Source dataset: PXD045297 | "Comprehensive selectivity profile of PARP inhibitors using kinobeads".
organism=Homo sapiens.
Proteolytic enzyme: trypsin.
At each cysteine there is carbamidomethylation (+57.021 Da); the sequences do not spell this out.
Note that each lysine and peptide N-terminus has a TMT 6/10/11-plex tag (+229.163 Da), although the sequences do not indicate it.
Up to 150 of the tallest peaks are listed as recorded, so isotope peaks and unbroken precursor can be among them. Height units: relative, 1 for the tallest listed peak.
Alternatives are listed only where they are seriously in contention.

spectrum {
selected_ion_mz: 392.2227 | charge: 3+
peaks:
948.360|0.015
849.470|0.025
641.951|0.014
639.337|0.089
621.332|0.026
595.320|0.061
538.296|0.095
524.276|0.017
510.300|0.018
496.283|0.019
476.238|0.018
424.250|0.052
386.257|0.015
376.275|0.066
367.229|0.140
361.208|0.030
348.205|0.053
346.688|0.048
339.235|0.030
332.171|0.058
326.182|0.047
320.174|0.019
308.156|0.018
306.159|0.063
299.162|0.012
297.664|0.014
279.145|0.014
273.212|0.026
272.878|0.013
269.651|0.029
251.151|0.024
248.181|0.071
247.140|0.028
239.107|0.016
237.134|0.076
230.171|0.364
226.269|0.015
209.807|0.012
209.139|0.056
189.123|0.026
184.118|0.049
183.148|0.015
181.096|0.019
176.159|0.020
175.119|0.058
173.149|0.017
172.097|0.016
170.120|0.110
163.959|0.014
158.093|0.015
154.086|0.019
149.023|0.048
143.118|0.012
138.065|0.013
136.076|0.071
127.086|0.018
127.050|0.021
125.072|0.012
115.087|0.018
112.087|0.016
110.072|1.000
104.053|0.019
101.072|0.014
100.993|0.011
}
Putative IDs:
1. HGNTPLHVA | 95%
PTMs: only the fixed ones; Molecular formula: C49[13C]4H84N15[15N]O14; Monoisotopic mass: 1173.6457 Da; Precursor mass error: +0.4 ppm; Taxon: Homo sapiens; Observed mass: 1173.646 Da; Stretches of unproven order: P5-L6, V8-A9
Labelled peaks:
189.12,y2
326.18,y3
367.23,b1
184.12,b1++
424.25,b2
538.30,b3
269.65,b3++
639.34,b4
320.17,b4++
849.47,b6
621.33,b4-H2O
339.24,a1
510.30,a3
209.14,HV-CO internal
237.13,HV internal
251.15,LH internal
348.21,PLH internal
110.07,imm(H)
230.17,whole tag